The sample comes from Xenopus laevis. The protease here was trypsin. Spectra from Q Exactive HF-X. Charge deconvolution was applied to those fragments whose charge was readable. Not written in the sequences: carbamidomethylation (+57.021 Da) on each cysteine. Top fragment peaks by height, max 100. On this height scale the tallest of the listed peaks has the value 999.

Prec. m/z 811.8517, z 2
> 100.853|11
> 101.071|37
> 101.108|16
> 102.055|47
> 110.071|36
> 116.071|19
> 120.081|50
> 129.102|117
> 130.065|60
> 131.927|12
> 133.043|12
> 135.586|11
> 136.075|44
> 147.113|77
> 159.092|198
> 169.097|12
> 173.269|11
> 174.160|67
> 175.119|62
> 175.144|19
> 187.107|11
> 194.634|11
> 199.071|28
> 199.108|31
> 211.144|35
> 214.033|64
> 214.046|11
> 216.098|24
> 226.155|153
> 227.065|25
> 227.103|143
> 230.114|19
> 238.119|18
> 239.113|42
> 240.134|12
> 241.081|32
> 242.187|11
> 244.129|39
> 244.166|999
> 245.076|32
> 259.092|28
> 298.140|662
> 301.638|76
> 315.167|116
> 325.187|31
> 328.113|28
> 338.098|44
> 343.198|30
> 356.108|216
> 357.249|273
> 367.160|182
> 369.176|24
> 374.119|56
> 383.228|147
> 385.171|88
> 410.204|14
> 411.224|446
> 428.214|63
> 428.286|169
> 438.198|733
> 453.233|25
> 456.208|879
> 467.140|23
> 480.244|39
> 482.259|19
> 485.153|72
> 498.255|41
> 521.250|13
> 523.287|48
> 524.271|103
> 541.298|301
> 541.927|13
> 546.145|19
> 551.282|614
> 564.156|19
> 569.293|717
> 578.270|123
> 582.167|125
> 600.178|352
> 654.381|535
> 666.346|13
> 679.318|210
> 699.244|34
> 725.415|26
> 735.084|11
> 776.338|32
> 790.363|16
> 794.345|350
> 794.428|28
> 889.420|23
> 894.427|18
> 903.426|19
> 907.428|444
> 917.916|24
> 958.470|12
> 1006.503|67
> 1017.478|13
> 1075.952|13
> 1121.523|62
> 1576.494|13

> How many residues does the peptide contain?
It has 14 residues.

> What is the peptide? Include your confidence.
QDEEDVLDTGSCVR
Confidence: 99%

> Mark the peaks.
101.071,a1
102.055,E immonium
133.043,C(cam) immonium
175.119,y1
216.098,a2
227.065,b2-NH3
356.108,b3-NH3
485.153,b4-NH3
521.250,y4
578.270,y5
600.178,b5-NH3
679.318,y6
699.244,b6-NH3
776.338,y7-H2O
794.345,y7
889.420,y8-H2O
907.428,y8
1006.503,y9
1121.523,y10

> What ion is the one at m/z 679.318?
m/z 679.318 is assigned as y6, that is, the last 6 residues (TGSCVR), charge 1+.

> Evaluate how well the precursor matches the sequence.
The error is -0.1 ppm relative to the theoretical m/z of 811.8518.

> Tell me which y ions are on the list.
y1, y4, y5, y6, y7, y8, y9 and y10.

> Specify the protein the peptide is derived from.
Collagen alpha-1(II) chain (col2a1b, Q7ZTM4), residues 27 to 40; it is shared, with other genes numbering 1.